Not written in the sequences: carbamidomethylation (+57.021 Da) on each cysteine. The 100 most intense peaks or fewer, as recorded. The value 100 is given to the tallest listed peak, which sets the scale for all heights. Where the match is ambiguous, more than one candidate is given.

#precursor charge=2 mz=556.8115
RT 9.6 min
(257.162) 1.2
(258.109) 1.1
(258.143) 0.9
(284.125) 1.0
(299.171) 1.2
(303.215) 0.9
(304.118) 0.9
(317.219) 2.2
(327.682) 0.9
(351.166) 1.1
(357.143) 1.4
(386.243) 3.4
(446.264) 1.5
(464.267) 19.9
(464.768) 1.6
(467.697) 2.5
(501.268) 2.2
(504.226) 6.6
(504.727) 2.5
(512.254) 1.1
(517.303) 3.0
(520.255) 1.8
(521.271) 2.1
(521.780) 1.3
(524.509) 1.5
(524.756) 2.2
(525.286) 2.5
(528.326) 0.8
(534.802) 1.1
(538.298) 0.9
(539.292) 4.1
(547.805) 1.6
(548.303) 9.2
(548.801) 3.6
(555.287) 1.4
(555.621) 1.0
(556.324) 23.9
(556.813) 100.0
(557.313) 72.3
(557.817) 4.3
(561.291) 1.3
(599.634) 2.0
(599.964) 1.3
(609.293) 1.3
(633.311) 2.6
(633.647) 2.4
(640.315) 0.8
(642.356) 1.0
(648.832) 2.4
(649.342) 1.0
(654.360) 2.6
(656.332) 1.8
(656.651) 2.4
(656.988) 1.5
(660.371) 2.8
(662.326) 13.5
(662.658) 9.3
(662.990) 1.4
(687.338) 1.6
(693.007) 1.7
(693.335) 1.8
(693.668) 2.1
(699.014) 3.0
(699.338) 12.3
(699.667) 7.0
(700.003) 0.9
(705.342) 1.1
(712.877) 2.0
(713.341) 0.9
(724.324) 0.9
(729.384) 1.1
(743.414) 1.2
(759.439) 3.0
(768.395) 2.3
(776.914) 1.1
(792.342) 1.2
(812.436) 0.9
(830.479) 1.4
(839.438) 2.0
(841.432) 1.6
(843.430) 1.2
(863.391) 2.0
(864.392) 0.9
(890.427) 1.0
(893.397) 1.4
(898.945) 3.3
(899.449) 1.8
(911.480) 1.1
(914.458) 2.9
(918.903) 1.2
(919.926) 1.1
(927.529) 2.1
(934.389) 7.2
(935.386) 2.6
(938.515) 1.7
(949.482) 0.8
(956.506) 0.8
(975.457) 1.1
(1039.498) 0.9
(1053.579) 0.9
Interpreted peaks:
y(2)-NH3: 257.162
y(4): 446.264
y(5): 517.303
precursor-H2O(2+): 547.805
precursor-NH3(2+): 548.303
precursor-NH3(2+) 13C: 548.801
precursor(2+): 556.813
precursor(2+) 13C: 557.313
precursor(2+) 13C2: 557.817
b(6)-H2O: 649.342
y(7): 743.414
b(7): 768.395
b(8): 839.438
b(9): 938.515
y(9): 956.506
Matches:
1. RVNPEATAVR - 90%
Theoretical neutral mass: 1111.6098 Da | Mass error: -1.2 ppm | Intensity explained: 48% | Bond coverage: 7 of 9 | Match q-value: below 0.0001

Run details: The specimen is from Myxococcus xanthus. Cleavage enzyme: trypsin. Peptides were fragmented with HCD and the spectra were recorded on Orbitrap Exploris 480.